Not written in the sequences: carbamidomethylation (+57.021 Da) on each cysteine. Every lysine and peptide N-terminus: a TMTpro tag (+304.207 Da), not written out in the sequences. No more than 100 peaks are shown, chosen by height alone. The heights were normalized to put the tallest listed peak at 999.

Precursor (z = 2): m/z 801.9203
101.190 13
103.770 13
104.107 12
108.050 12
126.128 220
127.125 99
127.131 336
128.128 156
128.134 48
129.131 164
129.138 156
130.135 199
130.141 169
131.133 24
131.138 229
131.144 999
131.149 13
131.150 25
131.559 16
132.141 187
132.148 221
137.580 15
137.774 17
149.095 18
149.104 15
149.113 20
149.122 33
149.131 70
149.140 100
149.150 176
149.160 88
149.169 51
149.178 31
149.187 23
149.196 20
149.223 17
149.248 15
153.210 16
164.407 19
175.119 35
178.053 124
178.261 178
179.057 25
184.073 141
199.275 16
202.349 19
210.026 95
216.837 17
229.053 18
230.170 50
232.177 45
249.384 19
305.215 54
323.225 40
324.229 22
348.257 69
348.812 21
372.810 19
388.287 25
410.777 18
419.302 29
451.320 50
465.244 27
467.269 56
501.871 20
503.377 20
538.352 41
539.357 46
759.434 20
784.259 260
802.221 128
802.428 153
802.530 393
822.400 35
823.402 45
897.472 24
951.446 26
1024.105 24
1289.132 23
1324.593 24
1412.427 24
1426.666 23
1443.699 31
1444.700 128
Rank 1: CLEDENSK
Posterior probability: 0.90
Mods: only the fixed ones; Formula: C54[13C]14H113N13[15N]4O24S; Calculated monoisotopic mass: 1601.8216 Da; Precursor error: +2.8 ppm; Share of listed intensity explained: 51%; Backbone bonds with an ion: 5 of 7; From protein: Desmoplakin (Dsp, E9Q557); Location: 1511-1518; Organism: Mus musculus; Residues the ladder does not order: L2-D4
Fragment annotation: 131.14 reporter, 127.13 reporter, 131.14 reporter, 132.15 reporter, 126.13 reporter, 130.14 reporter, 132.14 reporter, 130.14 reporter, 129.13 reporter, 129.14 reporter, 128.13 reporter, 127.13 reporter, 305.22 cleaved tag, 451.32 y1, 128.13 reporter, 538.35 y2, 822.40 b4, 465.24 b1, 951.45 b5, 131.15 reporter, 131.13 reporter, 131.15 reporter

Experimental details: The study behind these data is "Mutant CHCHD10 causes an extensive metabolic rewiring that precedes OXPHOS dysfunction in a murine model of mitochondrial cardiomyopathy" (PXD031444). The specimen is from Mus musculus. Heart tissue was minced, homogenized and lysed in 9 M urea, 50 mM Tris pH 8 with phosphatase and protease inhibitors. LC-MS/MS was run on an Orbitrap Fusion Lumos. Enzymatic digestion was performed using trypsin. The mass spectrometer used was Orbitrap Fusion Lumos, with HCD as the fragmentation method.